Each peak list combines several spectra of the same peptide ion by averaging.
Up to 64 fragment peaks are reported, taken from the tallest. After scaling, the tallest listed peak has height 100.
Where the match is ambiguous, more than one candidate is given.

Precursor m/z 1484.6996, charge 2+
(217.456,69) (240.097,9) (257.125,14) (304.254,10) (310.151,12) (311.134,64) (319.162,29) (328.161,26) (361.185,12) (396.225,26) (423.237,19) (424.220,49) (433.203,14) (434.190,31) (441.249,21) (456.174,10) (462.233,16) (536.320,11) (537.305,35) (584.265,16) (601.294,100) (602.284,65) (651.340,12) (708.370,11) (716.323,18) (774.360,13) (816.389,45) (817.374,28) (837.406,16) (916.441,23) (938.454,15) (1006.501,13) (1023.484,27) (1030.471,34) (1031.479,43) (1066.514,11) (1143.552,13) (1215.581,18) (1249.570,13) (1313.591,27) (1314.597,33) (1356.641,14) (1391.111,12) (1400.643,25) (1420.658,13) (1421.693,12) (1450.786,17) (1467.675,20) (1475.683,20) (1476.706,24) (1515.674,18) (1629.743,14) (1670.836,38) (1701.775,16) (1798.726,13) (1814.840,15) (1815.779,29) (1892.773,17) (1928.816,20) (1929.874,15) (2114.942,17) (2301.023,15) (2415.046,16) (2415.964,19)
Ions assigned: 319.16: y3 +GDK | 434.19: y4 +N[Deamidated] | 602.28: y6 +PA | 716.32: y7 +N | 817.37: y8 +T | 916.44: y9 +V | 1031.48: y10 +D | 1215.58: y12 +AI | 1515.67: y15 +NGE | 1629.74: y16 +N | 1815.78: y18 +DA | 2114.94: y20 +WL | 2301.02: y22 +GE | 2415.05: y23 +N | 1356.64: y26²⁺ +ALI | 1420.66: y27²⁺ +Q | 257.13: b2 +QQ | 328.16: b3 +A | 441.25: b4 +L | 584.27: y6-H2O | 1798.73: y18-NH3 | 240.10: b2-NH3 | 310.15: b3-H2O | 311.13: b3-NH3 | 423.24: b4-H2O | 424.22: b4-NH3 | 536.32: b5-H2O | 537.31: b5-NH3 | 651.34: b6-NH3 | 708.37: b7-NH3 | 837.41: b8-NH3 | 1023.48: b9-NH3 | 1475.68: p-H2O²⁺ | 456.17: int(PAN[Deamidated]GD)
Best hit: QQALINGEWLDANNGEAIDVTNPAN[Deamidated]GDK, 55%; alternatively QQALINGEWLDANNGEAIDVTN[Deamidated]PANGDK, 40%
Positional isomers that this scan does not fully resolve.
Protein match: Succinate-semialdehyde dehydrogenase [NADP(+)] GabD (gabD, P25526); Residues: 11-38; Organism: Escherichia coli

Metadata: The biological source of the sample is Escherichia coli. Which fragmentation method? HCD.